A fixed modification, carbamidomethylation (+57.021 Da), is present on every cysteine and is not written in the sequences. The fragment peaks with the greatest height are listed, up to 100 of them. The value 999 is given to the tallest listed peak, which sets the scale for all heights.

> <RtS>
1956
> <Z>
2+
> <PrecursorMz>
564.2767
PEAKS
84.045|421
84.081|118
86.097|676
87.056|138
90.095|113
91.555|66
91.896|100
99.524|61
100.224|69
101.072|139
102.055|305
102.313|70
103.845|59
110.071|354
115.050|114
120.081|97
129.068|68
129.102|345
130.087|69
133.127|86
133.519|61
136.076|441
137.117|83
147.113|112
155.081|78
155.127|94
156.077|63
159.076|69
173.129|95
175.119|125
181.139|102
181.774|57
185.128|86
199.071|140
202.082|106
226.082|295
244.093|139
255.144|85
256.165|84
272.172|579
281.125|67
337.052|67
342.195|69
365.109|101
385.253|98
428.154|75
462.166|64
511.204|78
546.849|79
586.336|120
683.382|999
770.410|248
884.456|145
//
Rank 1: ENNSPSNLPR 99%
Mods: none
Precursor error: +1.9 ppm
Bond coverage: 7 of 9
Source protein: Sex comb on midleg-like protein 1 (SCML1, Q9UN30)
Location: 147-156
Observed mass: 1126.539 Da
Stretches of unproven order: E1-N2, S6-N7
Peak annotations:
y6 683.382
immonium L/I 86.097
y2 272.172
immonium E-H2O 84.045
a1 102.055
b2-H2O 226.082
y7 770.410
y8 884.456
b2 244.093
immonium N 87.056
y1 175.119
y5 586.336
internal NS 202.082
y3 385.253
y2-NH3 255.144
y6++ 342.195

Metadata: Organism of origin: Homo sapiens. Conditions of this sample: material: cultured cells; fraction: HILIC fraction 13. The digestion used trypsin. The fragments were produced by HCD.